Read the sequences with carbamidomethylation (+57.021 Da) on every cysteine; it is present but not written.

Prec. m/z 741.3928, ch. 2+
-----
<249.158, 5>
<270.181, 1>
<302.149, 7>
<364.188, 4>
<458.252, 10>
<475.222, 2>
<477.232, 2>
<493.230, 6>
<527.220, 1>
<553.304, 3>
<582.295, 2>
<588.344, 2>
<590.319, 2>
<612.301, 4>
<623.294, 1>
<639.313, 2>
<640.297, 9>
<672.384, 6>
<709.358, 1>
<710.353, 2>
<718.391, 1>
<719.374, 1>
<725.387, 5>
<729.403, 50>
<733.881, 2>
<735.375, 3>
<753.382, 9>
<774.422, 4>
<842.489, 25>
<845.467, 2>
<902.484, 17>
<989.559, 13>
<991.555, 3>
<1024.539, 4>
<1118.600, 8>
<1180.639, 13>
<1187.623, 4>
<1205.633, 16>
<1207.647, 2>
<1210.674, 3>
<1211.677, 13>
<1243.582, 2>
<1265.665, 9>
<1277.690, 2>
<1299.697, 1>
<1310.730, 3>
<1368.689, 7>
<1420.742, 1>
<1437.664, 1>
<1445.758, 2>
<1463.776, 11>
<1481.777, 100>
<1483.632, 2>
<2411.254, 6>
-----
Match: LYSEFLGK[hydroxyisobutyryl]RPW, strong, 90%
Mods: hydroxyisobutyrylation on K8
Theoretical neutral mass: 1480.7715 Da
Matched intensity: 75%
Bonds covered: 10 of 10
Termini: one end was not made by the enzyme
Residues the ladder does not order: none
What each peak is:
249.158	a2
302.149	y2
364.188	b3
458.252	y3
475.222	b4-H2O
477.232	internal-SEFL
493.230	b4
612.301	a5
640.297	b5
672.384	y4
725.387	a6
729.403	y5
735.375	b6-H2O
753.382	b6
842.489	y6
989.559	y7
1024.539	b8
1118.600	y8
1180.639	b9
1187.623	y9-H2O
1205.633	y9
1277.690	b10
1368.689	y10
1481.777	precursor

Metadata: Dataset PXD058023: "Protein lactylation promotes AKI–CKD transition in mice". The sample derives from Mus musculus. Proteins were proteolysed with trypsin. Which instrument? timsTOF Pro. Where isotope peaks gave a fragment's charge, it was converted to its singly charged m/z.